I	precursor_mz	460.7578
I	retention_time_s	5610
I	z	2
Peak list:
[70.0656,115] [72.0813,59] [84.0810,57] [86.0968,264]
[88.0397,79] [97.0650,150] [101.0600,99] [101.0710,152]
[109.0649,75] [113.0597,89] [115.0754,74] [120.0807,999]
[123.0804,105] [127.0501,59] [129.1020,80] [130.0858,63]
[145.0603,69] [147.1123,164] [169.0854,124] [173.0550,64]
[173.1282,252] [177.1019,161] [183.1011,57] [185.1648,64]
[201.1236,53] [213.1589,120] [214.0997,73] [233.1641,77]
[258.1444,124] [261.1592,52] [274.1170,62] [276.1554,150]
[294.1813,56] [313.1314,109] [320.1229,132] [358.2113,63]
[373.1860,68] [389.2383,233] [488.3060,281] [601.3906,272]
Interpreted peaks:
| m/z | ion |
|---|---|
| 120.08 | Imm-F |
| 488.31 | y4+ |
| 601.39 | y5+ |
| 86.10 | Imm-L/I |
| 389.24 | y3+ |
| 147.11 | y1+ |
| 276.16 | y2+ |
| 320.12 | b3+ |
| 258.14 | y2-H2O+ |
| 213.16 | internal LV |
| 129.10 | y1-H2O+ |
| 88.04 | a1+ |
| 233.16 | internal FL-CO |
| 145.06 | a2+ |
| 185.16 | internal LV-CO |
| 173.06 | b2+ |
| 130.09 | y1-NH3+ |
| 72.08 | Imm-V |
| 84.08 | Imm-K-NH3 |
| 261.16 | internal FL |
Peptide matches:
1) DGFLVLEK (prob. 0.99)
PTMs: none
Chemical formula: C43H69N9O13
Precursor error: -0.5 ppm
Intensity explained: 63%
Bonds covered: 6 of 7
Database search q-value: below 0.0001
Protein match: Phytanoyl-CoA dioxygenase (CHLRE_16g673281v5, A8J3C7)
Position in protein: 29-36
Order not fixed by the main ion series: D1-G2

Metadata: The sample is from Chlamydomonas reinhardtii. Conditions of this sample: material: soluble secretome of mating gametes; extract: SDS-PAGE gel slice, tryptic digest. The digesting enzyme was trypsin. These spectra were measured on Orbitrap Fusion.